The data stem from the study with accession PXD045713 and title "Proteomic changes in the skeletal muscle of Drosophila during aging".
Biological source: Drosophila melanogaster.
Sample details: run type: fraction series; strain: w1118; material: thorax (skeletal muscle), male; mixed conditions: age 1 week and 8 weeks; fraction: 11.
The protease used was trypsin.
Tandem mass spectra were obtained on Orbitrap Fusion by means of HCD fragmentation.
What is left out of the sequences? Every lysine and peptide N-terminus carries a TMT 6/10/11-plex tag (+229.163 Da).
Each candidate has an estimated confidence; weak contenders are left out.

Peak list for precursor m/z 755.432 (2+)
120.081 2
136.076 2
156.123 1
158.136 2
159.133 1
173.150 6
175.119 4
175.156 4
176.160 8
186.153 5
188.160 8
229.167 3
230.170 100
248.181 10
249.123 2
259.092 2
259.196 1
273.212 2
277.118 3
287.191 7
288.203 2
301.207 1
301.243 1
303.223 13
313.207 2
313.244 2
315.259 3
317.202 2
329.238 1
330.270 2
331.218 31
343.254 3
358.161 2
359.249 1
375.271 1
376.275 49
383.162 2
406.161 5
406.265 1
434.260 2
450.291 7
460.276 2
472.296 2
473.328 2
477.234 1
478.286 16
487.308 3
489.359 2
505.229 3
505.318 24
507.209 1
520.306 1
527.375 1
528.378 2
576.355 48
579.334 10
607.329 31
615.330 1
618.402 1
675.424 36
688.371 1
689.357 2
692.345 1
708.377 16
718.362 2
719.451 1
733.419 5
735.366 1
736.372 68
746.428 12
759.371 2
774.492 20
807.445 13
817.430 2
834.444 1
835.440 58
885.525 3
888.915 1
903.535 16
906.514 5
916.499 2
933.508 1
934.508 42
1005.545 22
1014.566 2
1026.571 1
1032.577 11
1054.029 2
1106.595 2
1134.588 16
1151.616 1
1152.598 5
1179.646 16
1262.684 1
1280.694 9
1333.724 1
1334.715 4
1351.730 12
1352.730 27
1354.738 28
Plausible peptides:
* TFEEVVAEK: very high
Molecular formula: C63[13C]8H114N12[15N]2O21
Theoretical neutral mass: 1508.8492 Da
Explained intensity: 77%
Bond coverage: 8 of 8
Observed mass: 1508.849 Da
Stretches of unproven order: none
Assignments:
  120.081 imm. F
  230.170 intact tag
  249.123 int FE-CO
  259.092 int EE
  277.118 int FE
  303.223 a1
  331.218 b1
  358.161 int EEV
  359.249 y1-NH3
  376.275 y1
  406.161 int FEE
  450.291 a2
  460.276 b2-H2O
  478.286 b2
  487.308 y2-H2O
  505.229 int FEEV
  505.318 y2
  576.355 y3
  579.334 a3
  607.329 b3
  675.424 y4
  708.377 a4
  718.362 b4-H2O
  736.372 b4
  746.428 p-H2O++
  774.492 y5
  807.445 a5
  817.430 b5-H2O
  835.440 b5
  885.525 y6-H2O
  903.535 y6
  906.514 a6
  916.499 b6-H2O
  934.508 b6
  1005.545 b7
  1014.566 y7-H2O
  1032.577 y7
  1106.595 a8
  1134.588 b8
  1179.646 y8